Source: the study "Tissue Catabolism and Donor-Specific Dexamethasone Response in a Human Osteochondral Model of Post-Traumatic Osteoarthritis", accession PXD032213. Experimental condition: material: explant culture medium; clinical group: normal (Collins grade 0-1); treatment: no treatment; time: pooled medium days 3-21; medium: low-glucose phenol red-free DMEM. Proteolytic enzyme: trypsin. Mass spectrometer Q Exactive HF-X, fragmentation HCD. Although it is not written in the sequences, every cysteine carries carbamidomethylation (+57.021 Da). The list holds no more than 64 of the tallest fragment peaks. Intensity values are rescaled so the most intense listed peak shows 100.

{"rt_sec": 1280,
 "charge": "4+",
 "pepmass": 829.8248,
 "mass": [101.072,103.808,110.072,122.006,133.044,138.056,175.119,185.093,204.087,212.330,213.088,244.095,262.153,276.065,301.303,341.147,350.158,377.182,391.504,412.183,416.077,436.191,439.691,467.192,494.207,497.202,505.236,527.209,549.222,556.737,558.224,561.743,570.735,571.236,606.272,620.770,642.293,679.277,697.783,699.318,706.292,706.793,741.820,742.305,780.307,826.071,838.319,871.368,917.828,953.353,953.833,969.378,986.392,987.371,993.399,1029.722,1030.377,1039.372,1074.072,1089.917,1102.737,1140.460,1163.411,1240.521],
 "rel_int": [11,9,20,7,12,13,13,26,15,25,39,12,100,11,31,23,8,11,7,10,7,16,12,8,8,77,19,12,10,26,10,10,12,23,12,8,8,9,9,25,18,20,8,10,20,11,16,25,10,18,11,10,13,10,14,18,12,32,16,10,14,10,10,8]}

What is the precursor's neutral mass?
That works out to 3315.270 Da: (m/z − 1.00728) × 4.

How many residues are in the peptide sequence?
It has 30 residues.

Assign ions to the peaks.
175.12 -> y1 +R, 262.15 -> y2 +S, 377.18 -> y3 +D, 505.24 -> y4 +Q, 642.29 -> y5 +H, 699.32 -> y6 +G, 350.16 -> y6^2, 871.37 -> y8 +GD, 436.19 -> y8^2, 986.39 -> y9 +D, 679.28 -> y12^2 +QDQ, 780.31 -> y14^2 +SD, 917.83 -> y16^2 +CD, 953.35 -> y17^2 +A, 1039.37 -> y19^2 +GD, 213.09 -> b2 +PD, 341.15 -> b3 +Q, 412.18 -> b4 +A, 527.21 -> b5 +D, 439.69 -> b8^2 +VDH, 993.40 -> b9 +D, 497.20 -> b9^2, 1140.46 -> b10 +F, 570.74 -> b10^2, 706.29 -> b13^2 +VGD, 741.82 -> b14^2 +A, 969.38 -> y9-NH3, 549.22 -> y10-NH3^2, 1030.38 -> y19-H2O^2, 697.78 -> b13-NH3^2, 185.09 -> a2, 244.10 -> int(DQ), 276.07 -> int(CD), 467.19 -> int(DVDH), 101.07 -> Q immonium, 110.07 -> H immonium, 133.04 -> C(cam) immonium, 706.79 -> b13^2+i

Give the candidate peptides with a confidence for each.
PDQADVDHDFVGDACDSDQDQDGDGHQDSR
Chance of being right: 0.99

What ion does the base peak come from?
Peak m/z 262.153 -> y2: the last 2 residues (SR), charge 1+.

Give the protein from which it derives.
Cartilage oligomeric matrix protein (COMP, P49747), residues 416 to 445.

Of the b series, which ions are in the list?
b2, b3, b4, b5, b8, b9, b10, b13 and b14.